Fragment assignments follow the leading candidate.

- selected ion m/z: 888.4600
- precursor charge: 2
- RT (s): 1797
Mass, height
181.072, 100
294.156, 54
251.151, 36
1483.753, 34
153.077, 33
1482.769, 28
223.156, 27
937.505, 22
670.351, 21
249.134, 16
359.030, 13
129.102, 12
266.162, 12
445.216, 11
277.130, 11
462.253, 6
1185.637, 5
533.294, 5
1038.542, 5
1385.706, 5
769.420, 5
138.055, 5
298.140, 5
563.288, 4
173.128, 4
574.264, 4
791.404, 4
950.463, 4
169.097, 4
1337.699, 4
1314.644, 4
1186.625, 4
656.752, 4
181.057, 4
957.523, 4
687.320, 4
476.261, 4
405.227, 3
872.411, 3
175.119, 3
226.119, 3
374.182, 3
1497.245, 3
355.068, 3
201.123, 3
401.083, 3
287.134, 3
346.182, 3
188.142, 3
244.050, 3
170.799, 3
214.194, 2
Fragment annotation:
b1 181.072
b2 294.156
a1 153.077
y14 1482.769
y9 937.505
y6 670.351
y1-H2O 129.102
a2 266.162
b4 462.253
y11 1185.637
y5 533.294
y10 1038.542
y13 1385.706
y7 769.420
internal-PAE 298.140
internal-SL-CO 173.128
internal-PA 169.097
b12 1314.644
internal-PAVHA 476.261
internal-PAVH 405.227
internal-SL 201.123
Leading candidate: [+43.0058]-HLPAEFTPAVHASLDK
Est. probability: 0.99
Mods: carbamylation on the N-terminus | Molecular formula: C80H122N22O24 | Monoisotopic mass: 1774.9002 Da | Precursor error: +2.9 ppm | Bond coverage: 11 of 15 | From protein: Hemoglobin subunit alpha (HBA1, P69905) | Location: 113-128 | Species: Homo sapiens | Neutral mass: 1774.905 Da

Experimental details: Organism(s): Homo sapiens. Conditions of this sample: material: lung tissue; clinical group: adjacent non-tumor lung; method: label-free LC-MS/MS, Q Exactive, basic reversed-phase fractionation; fraction: bRPLC fraction 08. Precursors were fragmented using HCD.